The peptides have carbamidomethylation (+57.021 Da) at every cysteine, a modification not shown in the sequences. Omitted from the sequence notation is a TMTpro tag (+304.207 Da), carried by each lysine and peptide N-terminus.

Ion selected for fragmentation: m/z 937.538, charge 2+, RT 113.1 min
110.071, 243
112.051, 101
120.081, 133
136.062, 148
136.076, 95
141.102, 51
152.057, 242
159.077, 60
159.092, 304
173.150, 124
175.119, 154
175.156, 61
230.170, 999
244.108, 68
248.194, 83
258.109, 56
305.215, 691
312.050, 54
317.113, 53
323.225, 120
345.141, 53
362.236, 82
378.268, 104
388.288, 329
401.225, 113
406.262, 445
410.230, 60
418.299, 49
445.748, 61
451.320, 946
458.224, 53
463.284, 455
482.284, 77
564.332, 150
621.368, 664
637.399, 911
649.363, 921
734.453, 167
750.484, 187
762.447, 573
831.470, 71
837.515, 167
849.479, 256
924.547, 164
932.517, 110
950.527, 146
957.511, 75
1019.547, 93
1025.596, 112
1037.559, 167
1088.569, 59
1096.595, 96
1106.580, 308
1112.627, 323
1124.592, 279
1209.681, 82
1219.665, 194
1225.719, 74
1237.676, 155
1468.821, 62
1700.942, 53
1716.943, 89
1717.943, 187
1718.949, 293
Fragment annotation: 451.320 y1, 637.399 y2, 750.484 y3, 837.515 y4, 924.547 y5, 1025.596 y6, 1112.627 y7, 1225.719 y8, 1468.821 y10, 406.262 b1, 463.284 b2, 649.363 b3, 762.447 b4, 849.479 b5, 950.527 b6, 1037.559 b7, 1124.592 b8, 1237.676 b9, 831.470 b5-H2O, 932.517 b6-H2O, 1019.547 b7-H2O, 1106.580 b8-H2O, 1219.665 b9-H2O, 378.268 a1, 621.368 a3, 734.453 a4, 1096.595 a8, 1209.681 a9, 244.108 int. GW, 159.092 immonium W, 305.215 tag ion
Proposed peptides:
  TGWISTSSIWK | very strong
Elemental formula: C75[13C]14H138N16[15N]4O23; Calculated monoisotopic mass: 1873.0595 Da; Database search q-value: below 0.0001; Protein: Isoleucine--tRNA ligase, mitochondrial (IARS2, Q9NSE4); Organism: Homo sapiens; Neutral mass: 1873.061 Da

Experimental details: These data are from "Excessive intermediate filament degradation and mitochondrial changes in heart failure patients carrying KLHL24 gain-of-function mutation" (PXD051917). The origin of the sample is Homo sapiens. Digestion was done with trypsin. Precursors were fragmented using HCD; instrument: Orbitrap Exploris 480.